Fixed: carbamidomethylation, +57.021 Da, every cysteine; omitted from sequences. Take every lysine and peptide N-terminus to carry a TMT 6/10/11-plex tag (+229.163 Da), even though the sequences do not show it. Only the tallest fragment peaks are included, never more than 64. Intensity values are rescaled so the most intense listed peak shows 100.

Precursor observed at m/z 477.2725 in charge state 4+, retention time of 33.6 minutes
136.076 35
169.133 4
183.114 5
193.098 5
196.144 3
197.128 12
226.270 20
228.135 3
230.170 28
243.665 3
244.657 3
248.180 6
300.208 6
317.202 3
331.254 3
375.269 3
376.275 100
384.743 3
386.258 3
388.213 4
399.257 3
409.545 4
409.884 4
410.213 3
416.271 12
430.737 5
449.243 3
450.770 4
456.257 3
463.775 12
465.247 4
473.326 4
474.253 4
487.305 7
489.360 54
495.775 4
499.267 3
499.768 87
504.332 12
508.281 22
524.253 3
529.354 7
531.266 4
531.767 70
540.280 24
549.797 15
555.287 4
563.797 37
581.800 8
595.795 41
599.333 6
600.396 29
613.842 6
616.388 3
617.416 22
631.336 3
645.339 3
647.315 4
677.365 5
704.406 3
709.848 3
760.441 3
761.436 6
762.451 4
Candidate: M[Oxidation]MRPVSDQVQIK (confidence 0.65); or MM[Oxidation]RPVSDQVQIK (confidence 0.30)
Same sequence; the site is what is uncertain.
Species: Homo sapiens
What each peak is for the first candidate: [(169.13, "internal PV-CO"), (197.13, "internal PV"), (228.14, "internal QV"), (230.17, "whole tag"), (376.28, "y1"), (430.74, "b5++"), (465.25, "b6-H2O++"), (474.25, "b6++"), (489.36, "y2"), (531.77, "b7++"), (595.80, "b8++"), (600.40, "y3-NH3"), (617.42, "y3"), (647.32, "b3-NH3")]

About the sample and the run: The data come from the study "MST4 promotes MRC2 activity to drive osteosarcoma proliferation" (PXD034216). Material from Homo sapiens was analysed. Experimental condition: strain: SaOS-2; material: osteosarcoma cells; tmt mix: MST4 overexpression and empty vector control, three replicates each. The protein sample was treated with trypsin for digestion. Data were collected with HCD fragmentation on Orbitrap Fusion.